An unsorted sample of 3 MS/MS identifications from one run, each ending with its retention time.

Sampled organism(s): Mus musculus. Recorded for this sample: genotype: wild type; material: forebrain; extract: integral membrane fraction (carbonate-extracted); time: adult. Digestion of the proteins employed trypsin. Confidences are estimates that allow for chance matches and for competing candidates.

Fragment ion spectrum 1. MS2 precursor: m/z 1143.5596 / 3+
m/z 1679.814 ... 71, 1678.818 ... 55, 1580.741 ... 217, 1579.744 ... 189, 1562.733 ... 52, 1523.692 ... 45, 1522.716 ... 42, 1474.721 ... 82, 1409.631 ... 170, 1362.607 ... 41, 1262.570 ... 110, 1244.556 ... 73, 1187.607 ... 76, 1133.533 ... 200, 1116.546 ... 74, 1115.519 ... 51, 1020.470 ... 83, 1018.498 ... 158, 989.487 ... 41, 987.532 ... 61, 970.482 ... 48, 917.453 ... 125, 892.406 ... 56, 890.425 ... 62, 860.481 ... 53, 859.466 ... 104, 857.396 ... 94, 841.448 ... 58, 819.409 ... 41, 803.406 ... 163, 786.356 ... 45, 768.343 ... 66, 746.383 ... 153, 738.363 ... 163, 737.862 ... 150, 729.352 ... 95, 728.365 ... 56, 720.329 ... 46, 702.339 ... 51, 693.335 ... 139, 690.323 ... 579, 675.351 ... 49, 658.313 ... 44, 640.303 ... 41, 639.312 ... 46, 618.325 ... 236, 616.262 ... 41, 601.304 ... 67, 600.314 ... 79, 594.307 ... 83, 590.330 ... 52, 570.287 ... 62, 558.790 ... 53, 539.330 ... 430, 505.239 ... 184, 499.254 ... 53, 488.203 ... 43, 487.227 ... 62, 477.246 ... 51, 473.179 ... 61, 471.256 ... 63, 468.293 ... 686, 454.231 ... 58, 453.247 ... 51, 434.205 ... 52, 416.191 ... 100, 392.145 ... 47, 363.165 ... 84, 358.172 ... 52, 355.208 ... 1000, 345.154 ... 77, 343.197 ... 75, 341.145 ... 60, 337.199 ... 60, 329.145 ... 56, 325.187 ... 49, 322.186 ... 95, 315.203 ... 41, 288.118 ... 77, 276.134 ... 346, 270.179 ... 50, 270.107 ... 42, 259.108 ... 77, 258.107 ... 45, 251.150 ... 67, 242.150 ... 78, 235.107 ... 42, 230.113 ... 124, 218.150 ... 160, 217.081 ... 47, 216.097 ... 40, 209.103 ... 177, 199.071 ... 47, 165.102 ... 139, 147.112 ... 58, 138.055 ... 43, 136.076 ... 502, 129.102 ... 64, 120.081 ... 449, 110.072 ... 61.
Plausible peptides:
#1 FQSAAIGALQEASEAYLVGLFEDTNLC[Trioxidation]AIHAK (probable)
Marked peaks: y1 (147.112), y2 (218.150), y3 (355.208), y4 (468.293), y5 (539.330), y6 (690.323), y7 (803.406), y8 (917.453), y9 (1018.498), y10 (1133.533), y11 (1262.570), y12 (1409.631), y13 (1522.716), y14 (1579.744), y15 (1678.818), b2 (276.134), b3 (363.165), b4 (434.205), b5 (505.239), b6 (618.325), b7 (675.351), b8 (746.383), b9 (859.466), b10 (987.532), b12 (1187.607), b15 (1474.721), y1-H2O (129.102), y3-H2O (337.199), y10-H2O (1115.519), y11-H2O (1244.556), y14-NH3 (1562.733), b2-NH3 (259.108), b3-H2O (345.154), b4-H2O (416.191), b5-H2O (487.227), b6-H2O (600.314), b6-NH3 (601.304), b7-NH3 (658.313), b8-H2O (728.365), b8-NH3 (729.352), b9-H2O (841.448), a5 (477.246), a6 (590.330), int. SE-H2O (199.071), int. HA (209.103), int. QS (216.097), int. SE (217.081), int. SAA (230.113), int. AY (235.107), int. LQ (242.150), int. IH (251.150), int. QE (258.107), int. EAS-H2O (270.107), int. LVG (270.179), int. EAS (288.118), int. AIH (322.186), int. QEA (329.145), int. SAAI (343.197), int. QSAA (358.172), int. FED (392.145), int. C[Trioxidation]AIH (473.179), H immonium (110.072), F immonium (120.081), Y immonium (136.076), y14 isotope (1580.741), y15 isotope (1679.814)
Recorded at 145.2 min

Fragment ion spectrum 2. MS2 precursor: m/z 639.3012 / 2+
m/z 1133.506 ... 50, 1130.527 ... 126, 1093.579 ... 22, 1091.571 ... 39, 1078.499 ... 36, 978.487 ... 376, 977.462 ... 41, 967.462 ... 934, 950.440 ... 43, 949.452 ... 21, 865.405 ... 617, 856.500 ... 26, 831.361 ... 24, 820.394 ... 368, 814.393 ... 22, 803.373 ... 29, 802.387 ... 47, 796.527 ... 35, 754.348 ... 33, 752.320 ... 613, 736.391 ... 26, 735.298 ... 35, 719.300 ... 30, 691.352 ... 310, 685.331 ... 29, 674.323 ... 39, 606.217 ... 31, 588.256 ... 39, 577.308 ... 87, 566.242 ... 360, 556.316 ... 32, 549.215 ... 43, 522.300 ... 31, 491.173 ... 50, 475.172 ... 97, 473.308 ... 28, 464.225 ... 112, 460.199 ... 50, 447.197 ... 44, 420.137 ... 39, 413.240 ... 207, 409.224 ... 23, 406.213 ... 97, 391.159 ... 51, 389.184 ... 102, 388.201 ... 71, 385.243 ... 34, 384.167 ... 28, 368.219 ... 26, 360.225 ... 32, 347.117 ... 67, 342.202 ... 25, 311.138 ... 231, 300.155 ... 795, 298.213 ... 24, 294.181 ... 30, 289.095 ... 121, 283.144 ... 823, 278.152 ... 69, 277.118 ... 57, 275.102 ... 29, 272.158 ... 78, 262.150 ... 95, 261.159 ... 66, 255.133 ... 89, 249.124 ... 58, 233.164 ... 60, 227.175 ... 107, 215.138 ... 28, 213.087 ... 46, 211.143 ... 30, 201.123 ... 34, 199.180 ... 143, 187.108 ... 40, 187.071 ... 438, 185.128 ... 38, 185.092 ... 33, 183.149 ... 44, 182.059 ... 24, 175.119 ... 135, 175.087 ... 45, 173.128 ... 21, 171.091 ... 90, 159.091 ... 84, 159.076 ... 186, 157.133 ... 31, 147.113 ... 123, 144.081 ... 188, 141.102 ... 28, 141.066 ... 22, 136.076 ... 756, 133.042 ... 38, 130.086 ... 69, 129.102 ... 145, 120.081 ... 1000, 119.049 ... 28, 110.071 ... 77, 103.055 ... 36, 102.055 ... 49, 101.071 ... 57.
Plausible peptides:
#1 FYFENLW[Oxidation]SR (probable)
Marked peaks: y1 (175.119), y2 (262.150), y3 (464.225), y4 (577.308), y5 (691.352), y6 (820.394), y7 (967.462), y8 (1130.527), b2 (311.138), y3-NH3 (447.197), y5-NH3 (674.323), y6-H2O (802.387), y6-NH3 (803.373), y7-H2O (949.452), y7-NH3 (950.440), a2 (283.144), int. FE-CO (249.124), int. FE (277.118), int. FEN (391.159), E immonium (102.055), F immonium (120.081), Y immonium (136.076), W immonium (159.091)
Recorded at 120.5 min

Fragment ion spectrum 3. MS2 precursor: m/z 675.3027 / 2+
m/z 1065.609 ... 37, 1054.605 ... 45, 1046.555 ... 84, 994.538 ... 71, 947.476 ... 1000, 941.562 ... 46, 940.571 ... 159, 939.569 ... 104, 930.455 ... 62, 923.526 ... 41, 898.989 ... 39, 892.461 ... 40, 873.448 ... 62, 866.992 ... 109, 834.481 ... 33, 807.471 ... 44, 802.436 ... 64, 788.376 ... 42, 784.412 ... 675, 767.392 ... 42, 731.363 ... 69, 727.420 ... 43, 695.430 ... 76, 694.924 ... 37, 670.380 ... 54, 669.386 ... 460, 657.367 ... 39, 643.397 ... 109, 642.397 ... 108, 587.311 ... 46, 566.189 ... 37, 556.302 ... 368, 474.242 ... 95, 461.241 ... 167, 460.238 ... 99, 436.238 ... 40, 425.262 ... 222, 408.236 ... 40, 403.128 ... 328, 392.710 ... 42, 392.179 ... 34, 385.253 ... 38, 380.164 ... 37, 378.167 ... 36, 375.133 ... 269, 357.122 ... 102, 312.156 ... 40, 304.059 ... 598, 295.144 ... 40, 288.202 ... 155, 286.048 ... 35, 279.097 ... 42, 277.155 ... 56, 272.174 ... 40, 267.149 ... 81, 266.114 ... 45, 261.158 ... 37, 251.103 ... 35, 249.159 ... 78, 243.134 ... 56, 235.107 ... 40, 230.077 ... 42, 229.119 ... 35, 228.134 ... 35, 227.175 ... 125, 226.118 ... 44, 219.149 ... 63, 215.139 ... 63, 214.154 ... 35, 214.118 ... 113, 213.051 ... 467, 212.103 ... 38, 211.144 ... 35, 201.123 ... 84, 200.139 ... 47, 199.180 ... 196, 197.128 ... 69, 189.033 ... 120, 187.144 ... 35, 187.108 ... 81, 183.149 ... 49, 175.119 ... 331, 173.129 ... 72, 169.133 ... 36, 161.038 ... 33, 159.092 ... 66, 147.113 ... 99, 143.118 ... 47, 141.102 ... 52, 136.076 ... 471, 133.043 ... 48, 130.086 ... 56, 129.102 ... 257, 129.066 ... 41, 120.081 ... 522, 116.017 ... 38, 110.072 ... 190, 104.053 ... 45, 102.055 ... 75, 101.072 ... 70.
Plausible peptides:
#1 [Formyl]-C[Carbamidomethyl]DVYDIMHLR (probable)
Marked peaks: y1 (175.119), y2 (288.202), y3 (425.262), y4 (556.302), y5 (669.386), y6 (784.412), y6++ (392.710), y7 (947.476), y7++ (474.242), b1 (189.033), b2 (304.059), b3 (403.128), b4 (566.189), y3-NH3 (408.236), y6-NH3 (767.392), y7-NH3 (930.455), b2-H2O (286.048), a1 (161.038), a3 (375.133), int. DI-CO (201.123), int. DI (229.119), int. YD-CO (251.103), int. YD (279.097), int. DVY (378.167), int. YDI (392.179), M immonium (104.053), H immonium (110.072), C(cam) immonium (133.043), Y immonium (136.076)
Recorded at 118.8 min